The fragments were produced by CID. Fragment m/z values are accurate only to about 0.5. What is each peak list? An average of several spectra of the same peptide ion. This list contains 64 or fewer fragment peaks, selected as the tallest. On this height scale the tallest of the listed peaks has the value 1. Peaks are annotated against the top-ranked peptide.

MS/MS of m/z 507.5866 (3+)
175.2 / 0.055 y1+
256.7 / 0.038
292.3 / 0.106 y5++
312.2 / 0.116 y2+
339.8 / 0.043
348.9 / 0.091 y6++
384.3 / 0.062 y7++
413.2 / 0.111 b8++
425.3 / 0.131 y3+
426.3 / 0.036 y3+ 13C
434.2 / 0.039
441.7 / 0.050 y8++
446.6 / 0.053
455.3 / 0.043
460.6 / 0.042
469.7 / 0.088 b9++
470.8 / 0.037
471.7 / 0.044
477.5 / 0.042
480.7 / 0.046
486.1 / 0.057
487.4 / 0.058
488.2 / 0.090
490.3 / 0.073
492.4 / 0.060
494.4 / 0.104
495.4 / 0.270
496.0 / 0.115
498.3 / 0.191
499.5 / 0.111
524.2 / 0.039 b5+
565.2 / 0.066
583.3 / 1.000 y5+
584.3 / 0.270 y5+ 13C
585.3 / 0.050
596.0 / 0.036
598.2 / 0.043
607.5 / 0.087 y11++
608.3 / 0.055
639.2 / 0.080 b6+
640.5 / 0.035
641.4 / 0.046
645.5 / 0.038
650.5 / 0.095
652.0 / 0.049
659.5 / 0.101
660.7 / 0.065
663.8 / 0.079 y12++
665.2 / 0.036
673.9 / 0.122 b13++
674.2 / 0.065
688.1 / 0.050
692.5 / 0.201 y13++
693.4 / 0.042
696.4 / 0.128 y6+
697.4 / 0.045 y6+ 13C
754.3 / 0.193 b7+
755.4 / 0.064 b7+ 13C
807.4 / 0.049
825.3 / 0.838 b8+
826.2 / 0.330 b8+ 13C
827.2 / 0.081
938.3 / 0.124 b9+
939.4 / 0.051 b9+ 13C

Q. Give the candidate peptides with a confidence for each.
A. HGISEDDAIASIHR
Probability correct: 99%

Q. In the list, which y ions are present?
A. y1, y2, y3, y5, y6, y7, y8, y11, y12 and y13.

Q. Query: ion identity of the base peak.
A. The peak at m/z 583.3 comes from y5+, that is, the last 5 residues (ASIHR), charge 1+.

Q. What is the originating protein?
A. 4-aminobutyrate aminotransferase GabT (gabT, P22256), residues 176 to 189.

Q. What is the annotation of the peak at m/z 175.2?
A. m/z 175.2 is y1+: the last residue (R), charge 1+.